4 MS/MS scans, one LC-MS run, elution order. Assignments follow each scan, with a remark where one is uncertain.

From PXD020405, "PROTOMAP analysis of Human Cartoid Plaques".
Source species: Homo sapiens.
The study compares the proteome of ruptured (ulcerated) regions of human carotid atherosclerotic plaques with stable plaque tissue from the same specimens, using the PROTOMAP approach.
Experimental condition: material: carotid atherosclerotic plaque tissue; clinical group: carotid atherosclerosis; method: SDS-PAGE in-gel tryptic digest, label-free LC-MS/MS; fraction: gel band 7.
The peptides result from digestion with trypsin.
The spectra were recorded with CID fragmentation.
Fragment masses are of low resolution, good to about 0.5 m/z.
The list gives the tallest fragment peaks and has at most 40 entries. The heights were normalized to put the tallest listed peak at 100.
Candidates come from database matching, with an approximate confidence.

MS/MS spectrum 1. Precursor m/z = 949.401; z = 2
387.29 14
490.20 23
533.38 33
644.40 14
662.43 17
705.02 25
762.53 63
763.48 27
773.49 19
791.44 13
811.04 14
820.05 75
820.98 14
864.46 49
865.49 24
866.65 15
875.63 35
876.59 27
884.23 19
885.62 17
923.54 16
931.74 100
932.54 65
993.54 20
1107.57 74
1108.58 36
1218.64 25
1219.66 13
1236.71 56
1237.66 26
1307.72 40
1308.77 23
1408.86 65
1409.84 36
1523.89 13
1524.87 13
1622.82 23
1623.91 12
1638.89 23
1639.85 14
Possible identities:
  MQNDTAENETTEKEEK via the M+1 peak (0.90)
Interpreted peaks: 387.29 [y3-H2O] | 533.38 [y4] | 644.40 [b6-NH3 or y5-H2O] | 662.43 [y5] | 705.02 [y12(2+)] | 762.53 [y13(2+)] | 763.48 [y6] | 773.49 [b7-NH3] | 864.46 [y7] | 865.49 [y7 iso1] | 993.54 [y8] | 1107.57 [y9] | 1108.58 [y9 iso1] | 1218.64 [y10-H2O or b11-NH3] | 1236.71 [y10] | 1237.66 [y10 iso1] | 1307.72 [y11] | 1308.77 [y11 iso1] | 1408.86 [y12] | 1409.84 [y12 iso1] | 1523.89 [y13] | 1524.87 [y13 iso1]

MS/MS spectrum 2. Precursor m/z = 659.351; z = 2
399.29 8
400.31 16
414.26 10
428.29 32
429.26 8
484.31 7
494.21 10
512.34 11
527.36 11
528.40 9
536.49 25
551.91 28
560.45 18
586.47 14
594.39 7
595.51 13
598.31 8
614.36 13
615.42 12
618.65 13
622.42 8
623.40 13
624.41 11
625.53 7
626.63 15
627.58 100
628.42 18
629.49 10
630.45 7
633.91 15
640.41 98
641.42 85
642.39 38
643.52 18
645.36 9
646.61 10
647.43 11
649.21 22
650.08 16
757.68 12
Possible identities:
  VVALDKNFHM(+15.99)K (0.60)
Interpreted peaks: no ion series assigned

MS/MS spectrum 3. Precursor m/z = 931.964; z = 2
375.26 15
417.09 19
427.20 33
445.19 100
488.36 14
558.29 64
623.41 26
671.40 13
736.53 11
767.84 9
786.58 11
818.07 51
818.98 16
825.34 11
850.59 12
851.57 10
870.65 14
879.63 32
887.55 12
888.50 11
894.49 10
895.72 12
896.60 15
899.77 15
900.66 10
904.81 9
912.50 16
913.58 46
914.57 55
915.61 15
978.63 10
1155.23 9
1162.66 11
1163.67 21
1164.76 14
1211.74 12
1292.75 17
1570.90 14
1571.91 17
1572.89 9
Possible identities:
  TLDGALENAQNLGYQGAK (0.90)
Interpreted peaks: 623.41 [y6] | 736.53 [y7] | 767.84 [y15(2+)] | 786.58 [a8] | 825.34 [y16(2+)] | 850.59 [y8] | 978.63 [y9] | 1163.67 [y11] | 1164.76 [y11 iso1] | 1292.75 [y12] | 1570.90 [b15-H2O] | 1571.91 [b15-NH3] | 1572.89 [b15-NH3 iso1]

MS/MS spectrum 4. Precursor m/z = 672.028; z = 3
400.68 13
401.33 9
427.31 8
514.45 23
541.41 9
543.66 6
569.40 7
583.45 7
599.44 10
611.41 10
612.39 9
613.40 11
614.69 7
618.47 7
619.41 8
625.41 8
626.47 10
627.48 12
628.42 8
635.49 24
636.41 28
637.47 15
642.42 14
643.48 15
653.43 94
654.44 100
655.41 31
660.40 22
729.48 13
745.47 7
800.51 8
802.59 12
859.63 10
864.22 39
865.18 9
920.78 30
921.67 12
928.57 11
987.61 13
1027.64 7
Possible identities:
  QM(+15.99)QVLLAQVQNSEQLLR (0.90)
Interpreted peaks: 401.33 [y3] | 514.45 [b9(2+)] | 569.40 [b10-H2O(2+)] | 626.47 [b11-H2O(2+)] | 635.49 [b11(2+)] | 643.48 [y11(2+)] | 729.48 [b6] | 745.47 [y6] | 800.51 [b7] | 859.63 [y7] | 864.22 [b15(2+)] | 920.78 [b16(2+)] | 928.57 [b8] | 987.61 [y8] | 1027.64 [b9]